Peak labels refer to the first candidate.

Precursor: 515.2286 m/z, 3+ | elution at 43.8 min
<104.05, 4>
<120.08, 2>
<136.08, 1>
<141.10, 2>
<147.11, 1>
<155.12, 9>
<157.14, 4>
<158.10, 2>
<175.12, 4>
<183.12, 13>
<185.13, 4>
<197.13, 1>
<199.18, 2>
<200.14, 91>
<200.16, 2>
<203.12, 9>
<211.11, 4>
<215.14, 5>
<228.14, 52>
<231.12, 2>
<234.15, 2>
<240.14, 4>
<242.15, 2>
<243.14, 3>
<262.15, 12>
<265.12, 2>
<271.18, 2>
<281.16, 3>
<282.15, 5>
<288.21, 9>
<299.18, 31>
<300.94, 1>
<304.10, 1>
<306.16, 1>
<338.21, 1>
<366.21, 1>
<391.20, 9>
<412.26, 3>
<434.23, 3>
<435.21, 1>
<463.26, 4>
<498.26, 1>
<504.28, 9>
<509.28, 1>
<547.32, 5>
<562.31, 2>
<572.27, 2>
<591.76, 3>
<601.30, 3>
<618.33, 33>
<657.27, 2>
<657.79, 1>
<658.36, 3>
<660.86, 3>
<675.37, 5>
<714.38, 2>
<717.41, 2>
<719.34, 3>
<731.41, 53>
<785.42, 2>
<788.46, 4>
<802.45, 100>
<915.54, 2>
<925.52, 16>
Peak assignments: y1 +R (175.12), y2 +M (306.16), y3 +E (435.21), y4 +H (572.27), y5 +F (719.34), y9++ (591.76), b2 +MV (231.12), a2 (203.12), Imm-M (104.05), Imm-F (120.08), Imm-Y (136.08)
Putative IDs:
#1 MVMGDYQFHEMR (fairly high, 90%)
Modifications: none
Chemical formula: C66H98N18O19S3
Share of listed intensity explained: 6%
Species: Carnobacterium maltaromaticum
Measured neutral mass: 1542.664 Da

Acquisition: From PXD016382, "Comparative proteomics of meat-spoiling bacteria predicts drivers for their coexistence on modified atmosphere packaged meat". The sample: material: bacterial cells; medium: meat simulation medium; time: exponential growth phase. Peptides were generated by digestion with trypsin. Instrument = Q Exactive HF-X; fragmentation = HCD.